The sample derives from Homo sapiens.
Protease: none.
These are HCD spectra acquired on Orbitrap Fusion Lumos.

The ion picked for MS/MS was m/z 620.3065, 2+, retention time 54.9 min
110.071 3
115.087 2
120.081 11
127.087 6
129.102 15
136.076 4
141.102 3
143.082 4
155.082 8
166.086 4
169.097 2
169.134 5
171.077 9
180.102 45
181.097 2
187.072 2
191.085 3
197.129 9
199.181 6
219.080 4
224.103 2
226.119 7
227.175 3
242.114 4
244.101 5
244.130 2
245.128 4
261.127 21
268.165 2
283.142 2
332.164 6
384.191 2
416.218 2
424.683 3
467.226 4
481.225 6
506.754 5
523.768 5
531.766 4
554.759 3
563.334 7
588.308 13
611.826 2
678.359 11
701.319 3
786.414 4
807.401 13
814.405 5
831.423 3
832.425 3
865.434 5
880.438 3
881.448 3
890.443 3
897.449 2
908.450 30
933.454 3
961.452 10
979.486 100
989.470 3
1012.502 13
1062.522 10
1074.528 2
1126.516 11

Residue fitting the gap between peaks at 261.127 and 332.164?
The two peaks differ by 71.037; this matches alanine (A), residue mass 71.037.

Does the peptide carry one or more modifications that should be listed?
Yes, as follows: oxidation on M2.

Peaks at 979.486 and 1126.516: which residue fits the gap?
The gap equals 147.030 and corresponds to methionine (M) with oxidation, which has a residue mass of 147.035.

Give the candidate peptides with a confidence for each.
IM(+15.99)ATEDRQLF - near certain

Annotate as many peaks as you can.
imm(F) at 120.08; y(1) at 166.09; int. M(+15.99)A-28 at 191.09; b(2)-64 at 197.13; int. M(+15.99)A at 219.08; b(2) at 261.13; b(3)-64 at 268.17; b(3) at 332.16; b(8)^2+ at 481.23; y(9)-18^2+ at 554.76; y(4) at 563.33; prec-64^2+ at 588.31; y(5) at 678.36; y(6) at 807.40; y(7)-18 at 890.44; b(8)-64 at 897.45; y(7) at 908.45; y(8) at 979.49; y(9)-64 at 1062.52; b(9) at 1074.53; y(9) at 1126.52

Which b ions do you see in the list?
b2, b3, b8 and b9.

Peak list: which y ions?
y1, y4, y5, y6, y7, y8 and y9.

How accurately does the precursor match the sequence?
The m/z calculates to 620.3055, so the error is +1.6 ppm.